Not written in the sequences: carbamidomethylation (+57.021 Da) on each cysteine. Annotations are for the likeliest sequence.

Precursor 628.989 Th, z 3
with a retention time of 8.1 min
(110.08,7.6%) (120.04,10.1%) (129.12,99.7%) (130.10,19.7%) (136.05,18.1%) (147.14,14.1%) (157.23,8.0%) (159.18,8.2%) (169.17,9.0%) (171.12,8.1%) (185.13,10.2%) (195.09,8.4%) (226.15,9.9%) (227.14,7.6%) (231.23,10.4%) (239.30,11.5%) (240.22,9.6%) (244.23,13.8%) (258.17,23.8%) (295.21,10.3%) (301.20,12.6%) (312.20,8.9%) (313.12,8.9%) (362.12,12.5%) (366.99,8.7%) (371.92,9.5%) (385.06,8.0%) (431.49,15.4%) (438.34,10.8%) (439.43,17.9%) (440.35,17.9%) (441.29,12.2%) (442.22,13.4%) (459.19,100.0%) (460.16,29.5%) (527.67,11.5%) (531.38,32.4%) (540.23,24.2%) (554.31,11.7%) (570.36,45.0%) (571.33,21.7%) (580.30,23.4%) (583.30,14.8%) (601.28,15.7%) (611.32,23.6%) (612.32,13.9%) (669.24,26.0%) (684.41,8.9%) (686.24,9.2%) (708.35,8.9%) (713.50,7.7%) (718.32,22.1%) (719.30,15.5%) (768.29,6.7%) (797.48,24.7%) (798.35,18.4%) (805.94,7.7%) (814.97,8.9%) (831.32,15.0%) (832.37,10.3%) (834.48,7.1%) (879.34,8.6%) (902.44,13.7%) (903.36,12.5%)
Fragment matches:
ion	m/z
y_1	147.14
y_3	362.12
y_4	459.19
y_6	718.32
y_7	831.32
y_8	902.44
b_4	554.31
b_5	669.24
b_9 2+	527.67
y_1-H2O	129.12
y_4-NH3	442.22
y_5-NH3	570.36
y_14-H2O 3+	531.38
b_2-H2O or y_2-NH3	258.17
b_7-NH3 or y_15 2+	879.34
immonium F	120.04
immonium Y	136.05
y_4 isotope	460.16
y_5-NH3 isotope	571.33
y_7 isotope	832.37
Call: KFYDDKVSALMQPSQK
Certainty: secure, 99%
Other contenders: none close
Share of listed intensity explained: 50%
Bond coverage: 8 of 15
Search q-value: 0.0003
Neutral mass: 1883.945 Da
Residues whose order the peaks leave open: K1-D4, K6-S8, M11-Q12, S14-Q15

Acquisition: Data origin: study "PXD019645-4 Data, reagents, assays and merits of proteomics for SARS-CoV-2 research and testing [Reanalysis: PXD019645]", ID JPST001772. The digestion used trypsin. The data come from Orbitrap Fusion Lumos. MS2 resolution: low (0.5 m/z tolerance).